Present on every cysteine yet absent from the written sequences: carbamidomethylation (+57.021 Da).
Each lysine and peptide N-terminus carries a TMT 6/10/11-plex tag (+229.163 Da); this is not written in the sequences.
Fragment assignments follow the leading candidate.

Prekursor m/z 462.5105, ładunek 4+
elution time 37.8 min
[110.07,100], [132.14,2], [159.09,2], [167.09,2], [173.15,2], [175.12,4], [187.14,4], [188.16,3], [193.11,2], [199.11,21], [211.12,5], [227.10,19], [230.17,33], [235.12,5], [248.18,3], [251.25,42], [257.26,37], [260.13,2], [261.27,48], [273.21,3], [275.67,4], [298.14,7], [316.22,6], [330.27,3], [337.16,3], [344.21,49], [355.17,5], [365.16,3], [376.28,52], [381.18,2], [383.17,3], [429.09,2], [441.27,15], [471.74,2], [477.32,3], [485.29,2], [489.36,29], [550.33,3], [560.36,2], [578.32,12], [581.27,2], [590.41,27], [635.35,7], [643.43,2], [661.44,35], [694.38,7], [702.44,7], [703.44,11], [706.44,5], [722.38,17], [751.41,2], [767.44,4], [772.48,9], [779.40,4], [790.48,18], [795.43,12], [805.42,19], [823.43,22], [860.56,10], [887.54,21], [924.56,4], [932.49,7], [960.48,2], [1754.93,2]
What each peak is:
Imm-H 110.07
internal PE-28 199.11
internal PE 227.10
intact tag 230.17
internal PH 235.12
internal PEA 298.14
a1 316.22
b1 344.21
y1 376.28
internal HGST 383.17
b2 441.27
b7-18^2 471.74
y2 489.36
a3 550.33
b3 578.32
y3 590.41
b4 635.35
y4-18 643.43
y4 661.44
a5 694.38
b5 722.38
y5-18 772.48
y5 790.48
a6 795.43
b6-18 805.42
b6 823.43
y6 887.54
a7 932.49
b7 960.48
Best hit: NPHGSTHPEATLK
Conf.: 99%
Chemical formula: C75[13C]8H133N21[15N]2O24
Monoisotopic mass: 1846.0103 Da
Precursor error: +1.4 ppm
Share of listed intensity explained: 70%
Backbone bonds with an ion: 12 of 12
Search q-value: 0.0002
Observed mass: 1846.013 Da
Order not fixed by the main ion series: none

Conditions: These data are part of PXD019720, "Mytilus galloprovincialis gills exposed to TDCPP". organism=Mytilus galloprovincialis. The proteins had been digested by trypsin. The experiment used LTQ Orbitrap Elite as its mass spectrometer.